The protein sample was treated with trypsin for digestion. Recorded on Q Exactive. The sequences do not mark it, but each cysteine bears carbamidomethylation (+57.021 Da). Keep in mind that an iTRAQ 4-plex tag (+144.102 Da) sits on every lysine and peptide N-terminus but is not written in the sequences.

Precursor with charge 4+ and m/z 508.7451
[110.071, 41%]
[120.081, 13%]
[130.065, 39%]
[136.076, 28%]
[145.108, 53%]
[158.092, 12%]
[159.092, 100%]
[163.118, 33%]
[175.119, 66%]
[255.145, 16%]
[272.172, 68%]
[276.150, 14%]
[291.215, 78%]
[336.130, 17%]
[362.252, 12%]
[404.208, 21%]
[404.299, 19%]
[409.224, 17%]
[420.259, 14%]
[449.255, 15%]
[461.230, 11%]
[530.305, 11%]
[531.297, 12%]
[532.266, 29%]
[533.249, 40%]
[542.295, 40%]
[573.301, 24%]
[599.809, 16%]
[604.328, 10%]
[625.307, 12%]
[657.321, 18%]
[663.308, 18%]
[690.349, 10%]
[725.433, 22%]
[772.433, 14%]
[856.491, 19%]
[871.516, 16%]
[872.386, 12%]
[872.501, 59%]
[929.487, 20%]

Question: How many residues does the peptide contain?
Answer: The peptide has 13 residues.

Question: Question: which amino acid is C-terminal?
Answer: R, that is, arginine.

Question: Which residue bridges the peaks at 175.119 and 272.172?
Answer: The residue matching the gap of 97.053 is proline (P), residue mass 97.053.

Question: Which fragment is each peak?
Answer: immonium H 110.071; tag ion 145.108; y1-NH3+ 158.092; immonium W 159.092; y1+ 175.119; y2-NH3+ 255.145; y2+ 272.172; b1+ 276.150; b2+ 404.208; y6++ 449.255; b3+ 533.249; y7++ 542.295; y8++ 599.809; y5+ 625.307; y9++ 657.321; b11-NH3++ 872.386

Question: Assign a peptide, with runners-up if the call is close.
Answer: MQEWDDWKDTHPR
Match confidence: 99%

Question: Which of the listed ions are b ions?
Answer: b1, b2 and b3.